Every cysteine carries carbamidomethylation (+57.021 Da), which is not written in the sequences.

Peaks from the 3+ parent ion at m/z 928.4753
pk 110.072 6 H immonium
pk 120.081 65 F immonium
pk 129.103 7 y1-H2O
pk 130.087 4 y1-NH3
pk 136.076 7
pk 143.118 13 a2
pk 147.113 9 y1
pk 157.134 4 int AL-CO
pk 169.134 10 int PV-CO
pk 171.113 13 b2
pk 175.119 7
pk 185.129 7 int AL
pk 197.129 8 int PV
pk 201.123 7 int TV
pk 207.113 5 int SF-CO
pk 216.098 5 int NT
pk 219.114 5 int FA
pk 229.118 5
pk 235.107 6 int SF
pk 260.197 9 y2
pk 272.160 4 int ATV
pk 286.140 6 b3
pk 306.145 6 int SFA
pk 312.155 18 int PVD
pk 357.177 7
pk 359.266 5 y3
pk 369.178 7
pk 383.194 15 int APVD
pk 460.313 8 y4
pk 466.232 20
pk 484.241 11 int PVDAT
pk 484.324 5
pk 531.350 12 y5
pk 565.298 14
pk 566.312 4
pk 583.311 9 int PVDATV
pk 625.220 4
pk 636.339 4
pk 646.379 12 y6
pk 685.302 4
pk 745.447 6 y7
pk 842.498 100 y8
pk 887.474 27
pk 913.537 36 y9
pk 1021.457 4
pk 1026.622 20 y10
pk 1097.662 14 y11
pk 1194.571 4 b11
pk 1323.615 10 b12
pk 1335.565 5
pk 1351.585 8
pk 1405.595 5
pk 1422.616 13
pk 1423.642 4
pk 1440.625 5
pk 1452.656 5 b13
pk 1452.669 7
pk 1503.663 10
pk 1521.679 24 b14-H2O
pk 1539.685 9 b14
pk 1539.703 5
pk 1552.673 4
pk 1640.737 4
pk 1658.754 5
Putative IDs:
* VADNTTLLHNDEESFALAPVDATVLK - 99%
Calculated mass: 2782.4025 Da
Matched intensity: 73%
Bond coverage: 17 of 25
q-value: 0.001
Measured neutral mass: 2782.404 Da

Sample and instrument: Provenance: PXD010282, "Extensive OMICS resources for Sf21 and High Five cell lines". Organisms in this study: Spodoptera frugiperda and Trichoplusia ni. Conditions of this sample: strain: Sf21; material: cells; extract: tryptic peptides, high pH reversed-phase prefractionated; method: MaxQuant Andromeda peak list, HCD FTMS. The digest was prepared with trypsin. Multiply charged fragments may be listed at their singly charged m/z, since the data were charge-deconvoluted.